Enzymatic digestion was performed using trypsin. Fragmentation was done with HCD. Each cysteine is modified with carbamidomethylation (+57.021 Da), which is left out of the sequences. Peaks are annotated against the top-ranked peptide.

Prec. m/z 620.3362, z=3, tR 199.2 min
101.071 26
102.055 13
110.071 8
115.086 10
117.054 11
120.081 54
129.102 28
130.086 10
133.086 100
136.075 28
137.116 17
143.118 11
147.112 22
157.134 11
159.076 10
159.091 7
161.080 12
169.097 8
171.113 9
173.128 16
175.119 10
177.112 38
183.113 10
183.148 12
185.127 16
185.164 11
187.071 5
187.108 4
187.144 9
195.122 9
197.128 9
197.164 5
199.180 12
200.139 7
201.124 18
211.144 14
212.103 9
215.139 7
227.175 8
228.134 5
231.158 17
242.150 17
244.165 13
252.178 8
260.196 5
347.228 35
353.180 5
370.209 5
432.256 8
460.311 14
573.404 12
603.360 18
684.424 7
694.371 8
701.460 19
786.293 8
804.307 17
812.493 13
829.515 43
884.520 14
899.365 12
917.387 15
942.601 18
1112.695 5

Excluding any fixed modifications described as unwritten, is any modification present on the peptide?
No, none to report.

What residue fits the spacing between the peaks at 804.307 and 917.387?
The residue mass of leucine or isoleucine (L/I) is 113.084, which matches the gap of 113.080.

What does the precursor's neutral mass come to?
The calculation (m/z − 1.00728) × 3 returns 1857.987 Da.

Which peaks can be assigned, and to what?
147.112 y1 +K; 260.196 y2 +L; 347.228 y3 +S; 460.311 y4 +L; 573.404 y5 +I; 701.460 y6 +Q; 829.515 y7 +Q; 942.601 y8 +L; 1112.695 y10 +GL; 187.071 b2 +EG; 804.307 b11; 917.387 b12 +L; 129.102 y1-H2O; 130.086 y1-NH3; 684.424 y6-NH3; 812.493 y7-NH3; 786.293 b11-H2O; 102.055 a1; 159.076 a2; 242.150 int AGL; 370.209 int LQQ; 101.071 imm. Q

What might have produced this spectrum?
EGSGGSGGSAGLLQQILSLK, almost certain, 99%